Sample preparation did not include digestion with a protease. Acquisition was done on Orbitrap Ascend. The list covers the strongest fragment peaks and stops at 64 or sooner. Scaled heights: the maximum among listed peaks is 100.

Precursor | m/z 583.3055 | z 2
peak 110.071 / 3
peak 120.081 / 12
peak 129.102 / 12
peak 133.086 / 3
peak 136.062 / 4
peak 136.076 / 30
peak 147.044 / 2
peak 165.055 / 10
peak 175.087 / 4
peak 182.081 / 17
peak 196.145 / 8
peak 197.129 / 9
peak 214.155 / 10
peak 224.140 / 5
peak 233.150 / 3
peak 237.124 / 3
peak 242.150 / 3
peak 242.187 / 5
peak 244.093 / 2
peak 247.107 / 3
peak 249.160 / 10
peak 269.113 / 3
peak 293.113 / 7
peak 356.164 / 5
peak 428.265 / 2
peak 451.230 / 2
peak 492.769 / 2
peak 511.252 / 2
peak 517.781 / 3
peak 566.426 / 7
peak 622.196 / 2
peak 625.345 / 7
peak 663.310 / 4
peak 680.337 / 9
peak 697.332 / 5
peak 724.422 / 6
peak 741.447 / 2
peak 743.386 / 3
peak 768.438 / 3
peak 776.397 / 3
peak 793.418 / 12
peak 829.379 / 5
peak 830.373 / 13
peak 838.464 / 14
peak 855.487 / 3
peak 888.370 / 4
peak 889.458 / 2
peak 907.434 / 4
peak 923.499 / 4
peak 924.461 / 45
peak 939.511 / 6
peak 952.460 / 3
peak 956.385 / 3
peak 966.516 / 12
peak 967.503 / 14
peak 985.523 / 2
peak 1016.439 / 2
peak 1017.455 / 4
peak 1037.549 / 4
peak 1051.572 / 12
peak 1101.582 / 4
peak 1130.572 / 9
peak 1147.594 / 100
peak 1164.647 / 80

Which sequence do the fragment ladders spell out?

The precursor appears at m/z 583.3055 with charge 2+; its neutral mass is 1164.596 Da.

Beginning at water plus a proton (19.018), read the y ions from the C-terminus:
y1 182.081: +163.063 = Y
y 680.337: +498.256 = a gap (residues unknown)
y 793.418: +113.081 = L/I
y 924.461: +131.043 = M
y 1037.549: +113.088 = L/I
Remainder from the last y ion to MH+: 128.05 = Q

Take a proton (1.007) as the start and read the b series from the N-terminus:
b2 242.150: +241.143 = tentatively L/I + Q, order unknown
b 741.447: +499.297 = a gap (residues unknown)
b 855.487: +114.040 = N
Delta mass, final b ion to full peptide (MH+ minus water): 292.11 = tentatively E + Y, order unknown

Between the cleavages of b 741.447 and y 680.337, by the precursor mass: 255.17 = tentatively R + V, order unknown
Between the cleavages of b 855.487 and y 182.081, by the precursor mass: 129.04 = E

Partial sequence: QLML[255.17 Da]NEY. Each L may be isoleucine.

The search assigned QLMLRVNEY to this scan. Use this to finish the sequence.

255.17 Da is RV, whose residues add up to 255.170.
Total: 1164.596 Da calculated, 1164.596 Da from the precursor.

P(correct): 0.99
Assignments: {"136.08": "imm. Y", "182.08": "y(1)", "214.16": "a(2)", "224.14": "b(2)-18", "242.15": "b(2)", "293.11": "y(2)-18", "356.16": "b(3)-17", "492.77": "b(8)^2", "625.35": "b(5)-17", "663.31": "y(5)-17", "680.34": "y(5)", "724.42": "b(6)-17", "741.45": "b(6)", "776.40": "y(6)-17", "793.42": "y(6)", "838.46": "b(7)-17", "855.49": "b(7)", "907.43": "y(7)-17", "924.46": "y(7)", "966.52": "b(8)-18", "967.50": "b(8)-17", "1037.55": "y(8)"}